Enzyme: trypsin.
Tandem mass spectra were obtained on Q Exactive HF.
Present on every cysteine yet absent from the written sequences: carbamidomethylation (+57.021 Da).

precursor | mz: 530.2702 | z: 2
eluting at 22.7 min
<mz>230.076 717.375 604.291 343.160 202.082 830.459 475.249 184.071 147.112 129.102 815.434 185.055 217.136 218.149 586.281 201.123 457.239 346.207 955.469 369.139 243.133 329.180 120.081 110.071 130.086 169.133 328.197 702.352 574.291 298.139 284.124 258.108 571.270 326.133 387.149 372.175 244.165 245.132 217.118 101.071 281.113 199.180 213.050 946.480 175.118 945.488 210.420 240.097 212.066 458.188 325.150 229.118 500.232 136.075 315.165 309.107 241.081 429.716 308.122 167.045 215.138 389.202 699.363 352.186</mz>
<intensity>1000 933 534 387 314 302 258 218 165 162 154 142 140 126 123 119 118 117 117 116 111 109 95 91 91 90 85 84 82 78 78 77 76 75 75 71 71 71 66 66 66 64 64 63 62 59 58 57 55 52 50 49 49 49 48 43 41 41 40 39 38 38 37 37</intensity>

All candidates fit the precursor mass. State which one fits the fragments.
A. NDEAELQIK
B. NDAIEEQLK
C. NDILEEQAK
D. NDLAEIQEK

Option C. The counts of b and y ions that match are 4 for A, 4 for B, 10 for C and 6 for D.

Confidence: 0.99
Peaks accounted for:
101.071  Q immonium
129.102  y1-H2O
130.086  y1-NH3
147.112  y1
201.123  y2-NH3
202.082  a2
212.066  b2-H2O
213.050  b2-NH3
215.138  int. LE-CO
218.149  y2
229.118  int. DI
230.076  b2
240.097  int. EQ-H2O
243.133  int. LE
258.108  int. EQ
315.165  a3
325.150  b3-H2O
326.133  b3-NH3
328.197  y3-H2O
329.180  y3-NH3
343.160  b3
346.207  y3
369.139  int. EEQ-H2O
372.175  int. LEE
387.149  int. EEQ
457.239  y4-H2O
458.188  int. EEQA
475.249  y4
500.232  int. LEEQ
586.281  y5-H2O
604.291  y5
699.363  y6-H2O
717.375  y6
830.459  y7
945.488  y8